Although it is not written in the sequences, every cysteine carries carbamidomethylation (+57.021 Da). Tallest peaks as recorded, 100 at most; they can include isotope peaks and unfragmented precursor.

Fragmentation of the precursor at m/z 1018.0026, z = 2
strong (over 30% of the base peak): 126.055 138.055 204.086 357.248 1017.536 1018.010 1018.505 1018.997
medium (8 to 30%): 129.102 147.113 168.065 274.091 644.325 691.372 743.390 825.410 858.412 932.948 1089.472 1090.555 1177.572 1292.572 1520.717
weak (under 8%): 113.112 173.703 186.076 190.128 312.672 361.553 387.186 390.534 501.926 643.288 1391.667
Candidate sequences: {"AVSEKEVDSGNDIYGNPIK": 0.99}
Calculated monoisotopic mass: 2033.9906 Da
Matched intensity: 25%
Residues the ladder does not order: A1-V2, S3-E4, G10-I13, Y14-N16, P17-I18
Interpreted peaks: 129.102 is y1-18, 147.113 is y1, 357.248 is y3, 387.186 is b4, 644.325 is b6, 691.372 is y6, 743.390 is b7, 858.412 is b8, 932.948 is y17(2+), 1090.555 is y10, 1177.572 is y11, 1391.667 is y13, 1520.717 is y14

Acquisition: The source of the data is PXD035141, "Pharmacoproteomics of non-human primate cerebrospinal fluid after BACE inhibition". The sample originates from Macaca mulatta. Recorded for this sample: material: cerebrospinal fluid. The peptides come from proteins digested with trypsin. For these measurements the instrument was Q Exactive and fragmentation was done by HCD.